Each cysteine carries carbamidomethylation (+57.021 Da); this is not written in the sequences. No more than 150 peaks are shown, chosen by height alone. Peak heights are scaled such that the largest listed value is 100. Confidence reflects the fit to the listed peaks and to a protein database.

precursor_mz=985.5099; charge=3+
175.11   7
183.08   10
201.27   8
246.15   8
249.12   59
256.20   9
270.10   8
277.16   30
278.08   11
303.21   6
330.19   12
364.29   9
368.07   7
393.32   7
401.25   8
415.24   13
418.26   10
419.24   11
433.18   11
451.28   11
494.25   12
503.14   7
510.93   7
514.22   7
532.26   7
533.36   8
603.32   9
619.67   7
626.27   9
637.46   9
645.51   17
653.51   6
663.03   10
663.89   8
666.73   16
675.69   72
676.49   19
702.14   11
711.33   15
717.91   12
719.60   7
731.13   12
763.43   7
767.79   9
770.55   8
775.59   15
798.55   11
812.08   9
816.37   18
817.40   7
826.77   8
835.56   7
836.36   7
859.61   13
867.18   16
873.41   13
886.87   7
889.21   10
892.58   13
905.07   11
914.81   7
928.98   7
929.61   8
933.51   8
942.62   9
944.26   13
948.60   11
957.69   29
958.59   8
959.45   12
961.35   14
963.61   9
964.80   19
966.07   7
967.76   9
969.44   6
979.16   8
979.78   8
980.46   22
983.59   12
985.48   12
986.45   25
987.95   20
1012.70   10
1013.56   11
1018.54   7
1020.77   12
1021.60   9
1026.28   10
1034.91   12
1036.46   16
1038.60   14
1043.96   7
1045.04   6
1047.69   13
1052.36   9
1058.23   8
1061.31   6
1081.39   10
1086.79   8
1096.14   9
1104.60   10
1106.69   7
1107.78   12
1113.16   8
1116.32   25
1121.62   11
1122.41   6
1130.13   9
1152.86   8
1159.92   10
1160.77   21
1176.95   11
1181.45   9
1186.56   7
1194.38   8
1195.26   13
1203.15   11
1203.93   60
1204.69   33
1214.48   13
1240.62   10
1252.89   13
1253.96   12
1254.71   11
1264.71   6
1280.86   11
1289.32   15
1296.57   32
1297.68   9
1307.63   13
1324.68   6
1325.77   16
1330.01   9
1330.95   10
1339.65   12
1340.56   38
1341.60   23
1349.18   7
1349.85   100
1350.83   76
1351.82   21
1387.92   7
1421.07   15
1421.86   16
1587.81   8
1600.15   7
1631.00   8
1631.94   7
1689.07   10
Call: YLSSVSSQETQGGPLAPMTGTIEKVFVK, confident
Mods: none; Chemical formula: C131H212N32O43S; Calculated monoisotopic mass: 2953.5107 Da; Precursor mass error: -0.9 ppm; Matched intensity: 30%; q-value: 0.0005; Source protein: Methylcrotonoyl-CoA carboxylase subunit alpha, mitochondrial (MCCC1, Q96RQ3); Species: Homo sapiens; Observed mass: 2953.508 Da; Stretches of unproven order: Y1-L2, E9-G13, P14-A16, P17-M18, T21-V25, V27-K28
Ion assignments: 246.15 is y2+ | 393.32 is y3+ | 963.61 is y8+ | 1020.77 is y9+ | 510.93 is y9++ | 1121.62 is y10+ | 1349.85 is y12+ | 675.69 is y12++ | 1631.00 is y15+ | 1052.36 is y20++ | 1116.32 is y21++ | 1159.92 is y22++ | 1203.15 is y23++ | 1296.57 is y25++ | 1339.65 is y26++ | 277.16 is b2+ | 364.29 is b3+ | 451.28 is b4+ | 637.46 is b6+ | 1324.68 is b13+ | 1104.60 is y10-NH3+ | 433.18 is b4-H2O+ | 532.26 is b5-H2O+ | 1307.63 is b13-NH3+ | 249.12 is a2+ | 1252.89 is y24++ or y11+ | 1021.60 is y9+ iso1 | 1350.83 is y12+ iso1 | 1631.94 is y15+ iso1

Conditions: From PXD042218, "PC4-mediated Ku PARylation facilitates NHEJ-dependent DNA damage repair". Species sampled: Homo sapiens. Conditions of this sample: strain: Huh7; material: cell lysate; treatment: immunoprecipitation with anti-PC4 antibody; extract: anti-PC4 immunoprecipitate. Protein cleavage by trypsin. Data were collected with HCD fragmentation on Orbitrap Fusion. Expect fragment mass errors of up to 0.5 m/z.